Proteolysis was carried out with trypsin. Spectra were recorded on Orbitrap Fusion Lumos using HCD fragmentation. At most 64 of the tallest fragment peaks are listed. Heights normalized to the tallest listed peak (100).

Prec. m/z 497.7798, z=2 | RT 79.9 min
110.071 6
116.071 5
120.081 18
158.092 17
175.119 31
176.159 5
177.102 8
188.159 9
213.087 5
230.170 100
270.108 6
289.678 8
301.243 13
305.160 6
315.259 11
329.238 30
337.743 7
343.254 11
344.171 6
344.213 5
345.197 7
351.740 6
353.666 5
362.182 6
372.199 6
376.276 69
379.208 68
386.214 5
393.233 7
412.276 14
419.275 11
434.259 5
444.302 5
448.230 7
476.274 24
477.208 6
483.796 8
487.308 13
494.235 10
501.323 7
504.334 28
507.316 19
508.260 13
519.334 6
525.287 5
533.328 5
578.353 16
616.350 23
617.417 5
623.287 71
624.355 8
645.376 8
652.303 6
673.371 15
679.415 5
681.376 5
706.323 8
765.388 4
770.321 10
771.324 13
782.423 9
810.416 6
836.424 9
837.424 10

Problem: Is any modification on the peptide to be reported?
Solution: Yes. The peptide carries the following: a TMT 6/10/11-plex tag on the N-terminus and deamidation on N4.

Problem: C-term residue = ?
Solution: Arginine (R).

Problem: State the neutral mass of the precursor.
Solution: The calculation (m/z − 1.00728) × 2 returns 993.545 Da.

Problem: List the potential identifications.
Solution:
1. [+229.1629]-LTGN[+0.9840]GFR (0.99)

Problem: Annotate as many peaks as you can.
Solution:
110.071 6 unknown
116.071 5 unknown
120.081 18 imm. F
158.092 17 y1-NH3
175.119 31 y1
176.159 5 unknown
177.102 8 unknown
188.159 9 unknown
213.087 5 unknown
230.170 100 whole tag
270.108 6 unknown
289.678 8 unknown
301.243 13 unknown
305.160 6 y2-NH3
315.259 11 a1
329.238 30 unknown
337.743 7 unknown
343.254 11 b1
344.171 6 unknown
344.213 5 unknown
345.197 7 unknown
351.740 6 unknown
353.666 5 unknown
362.182 6 y3-NH3
372.199 6 unknown
376.276 69 unknown
379.208 68 y3
386.214 5 unknown
393.233 7 unknown
412.276 14 unknown
419.275 11 unknown
434.259 5 unknown
444.302 5 b2
448.230 7 unknown
476.274 24 unknown
477.208 6 y4-NH3
483.796 8 unknown
487.308 13 unknown
494.235 10 y4
501.323 7 b3
504.334 28 unknown
507.316 19 unknown
508.260 13 unknown
519.334 6 unknown
525.287 5 unknown
533.328 5 unknown
578.353 16 unknown
616.350 23 b4
617.417 5 unknown
623.287 71 unknown
624.355 8 unknown
645.376 8 a5
652.303 6 y6
673.371 15 b5
679.415 5 unknown
681.376 5 unknown
706.323 8 unknown
765.388 4 unknown
770.321 10 unknown
771.324 13 unknown
782.423 9 unknown
810.416 6 unknown
836.424 9 unknown
837.424 10 unknown

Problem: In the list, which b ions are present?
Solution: b1, b2, b3, b4 and b5.

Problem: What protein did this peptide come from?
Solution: Laminin subunit gamma-2 (LAMC2, A0A4X1TYB6), residues 46 to 52; the same sequence is also encoded elsewhere (other genes: 7).

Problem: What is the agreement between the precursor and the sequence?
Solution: That is an error of +0.4 ppm, since the calculated m/z is 497.7796.

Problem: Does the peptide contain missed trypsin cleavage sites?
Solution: None were missed.